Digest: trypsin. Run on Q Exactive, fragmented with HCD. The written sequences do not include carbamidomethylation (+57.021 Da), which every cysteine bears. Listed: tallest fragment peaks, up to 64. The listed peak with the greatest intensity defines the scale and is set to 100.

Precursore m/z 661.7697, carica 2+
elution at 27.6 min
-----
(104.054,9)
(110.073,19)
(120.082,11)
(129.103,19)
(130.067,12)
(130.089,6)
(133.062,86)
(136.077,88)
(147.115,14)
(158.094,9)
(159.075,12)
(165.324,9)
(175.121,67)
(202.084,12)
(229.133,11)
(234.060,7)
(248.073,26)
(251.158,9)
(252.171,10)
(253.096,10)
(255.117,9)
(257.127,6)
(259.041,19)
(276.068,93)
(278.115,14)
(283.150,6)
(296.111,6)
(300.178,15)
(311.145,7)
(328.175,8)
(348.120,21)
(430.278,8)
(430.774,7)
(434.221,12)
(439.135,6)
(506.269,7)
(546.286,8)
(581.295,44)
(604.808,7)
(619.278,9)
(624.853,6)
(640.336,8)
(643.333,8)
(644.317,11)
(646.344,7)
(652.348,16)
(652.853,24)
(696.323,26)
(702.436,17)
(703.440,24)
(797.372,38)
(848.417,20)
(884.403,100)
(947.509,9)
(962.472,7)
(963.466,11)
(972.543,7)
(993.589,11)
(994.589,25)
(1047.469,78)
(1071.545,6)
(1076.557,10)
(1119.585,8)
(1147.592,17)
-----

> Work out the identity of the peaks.
120.082 imm F
136.077 imm Y
158.094 y_1-17
175.121 y_1
248.073 a_2
276.068 b_2
434.221 y_3
439.135 b_3
581.295 y_4
696.323 y_5
797.372 y_6
884.403 y_7
1047.469 y_8

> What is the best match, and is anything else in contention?
DCYSTDFCVR (0.99)

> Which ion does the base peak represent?
m/z 884.403, ion y_7, the last 7 residues (STDFCVR), charge 1+.

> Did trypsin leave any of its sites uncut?
The peptide contains none.